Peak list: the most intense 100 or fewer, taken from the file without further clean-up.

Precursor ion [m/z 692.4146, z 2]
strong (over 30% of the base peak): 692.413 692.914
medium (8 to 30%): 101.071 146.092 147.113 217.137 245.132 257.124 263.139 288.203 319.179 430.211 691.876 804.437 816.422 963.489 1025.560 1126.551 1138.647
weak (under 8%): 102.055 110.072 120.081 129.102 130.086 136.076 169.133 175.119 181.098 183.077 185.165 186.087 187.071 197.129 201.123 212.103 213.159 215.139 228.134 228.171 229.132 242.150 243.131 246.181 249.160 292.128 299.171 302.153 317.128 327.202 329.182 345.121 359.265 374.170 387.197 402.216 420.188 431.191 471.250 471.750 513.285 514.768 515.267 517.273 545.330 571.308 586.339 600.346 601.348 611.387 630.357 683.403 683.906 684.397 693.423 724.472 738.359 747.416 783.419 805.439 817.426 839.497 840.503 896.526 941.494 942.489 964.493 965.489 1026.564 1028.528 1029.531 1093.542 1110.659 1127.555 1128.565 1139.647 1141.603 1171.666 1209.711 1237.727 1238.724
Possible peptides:
1. RLVLELDGELVK, high
Mods: none
Mass error: +1.0 ppm
Share of listed intensity explained: 43%
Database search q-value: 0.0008
Cleavage: one end was not made by the enzyme
Residues whose order the peaks leave open: R1-E5
Peaks accounted for: 147.113 is y1, 246.181 is y2, 359.265 is y3, 545.330 is y5, 611.387 is b5, 724.472 is b6, 839.497 is b7, 896.526 is b8, 1025.560 is b9, 513.285 is b9++, 1138.647 is b10, 1237.727 is b11, 129.102 is y1-H2O, 130.086 is y1-NH3, 228.171 is y2-H2O, 1209.711 is y11-H2O, 1110.659 is a10, 683.403 is precursor-H2O++, 683.906 is precursor-NH3++, 692.413 is precursor++, 102.055 is Imm-E, 692.914 is precursor++ iso1, 840.503 is b7 iso1, 1026.564 is b9 iso1, 1139.647 is b10 iso1, 1238.724 is b11 iso1

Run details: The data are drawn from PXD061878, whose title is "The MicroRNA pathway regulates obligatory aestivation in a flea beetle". Sample source (organism): Psylliodes chrysocephalus. Sample details: material: whole body, adult females (pool of 4). The enzyme used for digestion was trypsin. The peptide ions were fragmented by HCD; the mass spectrometer was Q Exactive.